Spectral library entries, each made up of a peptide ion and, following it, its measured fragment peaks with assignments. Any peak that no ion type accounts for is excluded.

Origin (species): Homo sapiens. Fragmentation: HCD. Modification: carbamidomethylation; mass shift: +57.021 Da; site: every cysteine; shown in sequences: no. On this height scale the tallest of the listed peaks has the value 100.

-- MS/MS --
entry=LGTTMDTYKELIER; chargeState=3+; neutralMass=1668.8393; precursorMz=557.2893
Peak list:
> 102.055 22 = imm(E)
> 104.053 30 = imm(M)
> 136.075 86 = imm(Y)
> 143.118 78 = a2
> 159.077 17 = int(GT)
> 171.112 75 = b2
> 175.119 90 = y1
> 304.160 18 = y2
> 348.121 13 = int(TMD)
> 417.245 29 = y3
> 526.296 20 = y8²⁺
> 530.330 36 = y4
> 551.618 14 = precursor-NH3³⁺
> 583.807 22 = y9²⁺
> 649.328 43 = y10²⁺
> 659.373 57 = y5
> 699.851 56 = y11²⁺
> 750.374 38 = y12²⁺
> 769.878 70 = y13-H2O²⁺
> 778.884 100 = y13²⁺
> 787.465 45 = y6
> 950.527 25 = y7
> 1051.578 22 = y8
> 1166.592 25 = y9
ID confidence: 99%